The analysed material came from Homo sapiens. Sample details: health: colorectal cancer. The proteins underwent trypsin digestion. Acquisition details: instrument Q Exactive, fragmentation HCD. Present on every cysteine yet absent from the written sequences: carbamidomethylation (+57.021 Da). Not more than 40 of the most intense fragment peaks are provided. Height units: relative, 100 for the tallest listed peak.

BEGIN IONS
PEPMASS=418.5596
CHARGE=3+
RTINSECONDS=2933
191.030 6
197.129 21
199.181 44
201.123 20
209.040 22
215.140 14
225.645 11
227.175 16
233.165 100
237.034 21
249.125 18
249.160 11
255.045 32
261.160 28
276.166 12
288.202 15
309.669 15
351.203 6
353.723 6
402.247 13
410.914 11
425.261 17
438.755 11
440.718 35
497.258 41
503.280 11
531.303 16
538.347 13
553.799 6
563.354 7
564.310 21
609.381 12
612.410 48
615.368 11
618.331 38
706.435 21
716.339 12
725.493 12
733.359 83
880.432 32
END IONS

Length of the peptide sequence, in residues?
The peptide has 10 residues.

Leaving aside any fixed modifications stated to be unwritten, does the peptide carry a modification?
Modifications to report: none.

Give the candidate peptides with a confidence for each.
- FLLFDSNNRK | very strong

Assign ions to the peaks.
233.17 [a2+] | 733.36 [y6+] | 199.18 [int LL-CO] | 497.26 [y8++] | 618.33 [y5+] | 440.72 [y7++] | 880.43 [y7+] | 261.16 [b2+] | 227.18 [int LL] | 531.30 [y4+] | 309.67 [y5++] | 716.34 [y6-NH3+] | 553.80 [y9++]